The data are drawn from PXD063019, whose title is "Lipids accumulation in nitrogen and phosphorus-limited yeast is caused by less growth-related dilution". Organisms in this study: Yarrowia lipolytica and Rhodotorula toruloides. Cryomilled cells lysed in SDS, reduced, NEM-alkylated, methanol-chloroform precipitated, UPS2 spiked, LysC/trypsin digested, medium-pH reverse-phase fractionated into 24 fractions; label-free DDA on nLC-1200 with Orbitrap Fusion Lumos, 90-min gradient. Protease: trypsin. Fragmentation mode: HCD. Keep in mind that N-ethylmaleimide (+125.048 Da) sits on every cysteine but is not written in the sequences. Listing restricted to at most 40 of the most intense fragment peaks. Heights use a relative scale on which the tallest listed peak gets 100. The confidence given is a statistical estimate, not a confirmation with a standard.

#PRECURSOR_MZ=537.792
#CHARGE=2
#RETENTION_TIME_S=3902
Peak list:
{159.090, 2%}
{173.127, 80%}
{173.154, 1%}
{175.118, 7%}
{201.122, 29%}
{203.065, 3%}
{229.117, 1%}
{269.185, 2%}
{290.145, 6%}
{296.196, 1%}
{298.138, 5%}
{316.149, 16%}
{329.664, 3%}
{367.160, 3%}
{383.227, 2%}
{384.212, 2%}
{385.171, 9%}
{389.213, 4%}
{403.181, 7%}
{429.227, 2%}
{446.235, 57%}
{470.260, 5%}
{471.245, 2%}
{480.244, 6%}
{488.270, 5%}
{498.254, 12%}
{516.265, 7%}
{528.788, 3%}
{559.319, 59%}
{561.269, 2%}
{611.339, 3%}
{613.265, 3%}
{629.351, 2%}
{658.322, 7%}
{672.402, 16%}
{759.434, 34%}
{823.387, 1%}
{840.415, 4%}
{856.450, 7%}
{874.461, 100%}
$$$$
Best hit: SLDSLLGVDR
How sure: 0.99
Chemical formula: C45H79N13O17; Theoretical neutral mass: 1073.5717 Da; Bond coverage: 8 of 9; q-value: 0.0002; Observed mass: 1073.569 Da; Stretches of unproven order: S1-L2
What each peak is:
a2: 173.127
y1: 175.118
b2: 201.122
DS internal: 203.065
LD internal: 229.117
y2: 290.145
b3-H2O: 298.138
b3: 316.149
b4-H2O: 385.171
y3: 389.213
b4: 403.181
y4: 446.235
a5: 488.270
b5-H2O: 498.254
b5: 516.265
p-H2O++: 528.788
y5: 559.319
b6-H2O: 611.339
b6: 629.351
y6: 672.402
y7: 759.434
y8-H2O: 856.450
y8: 874.461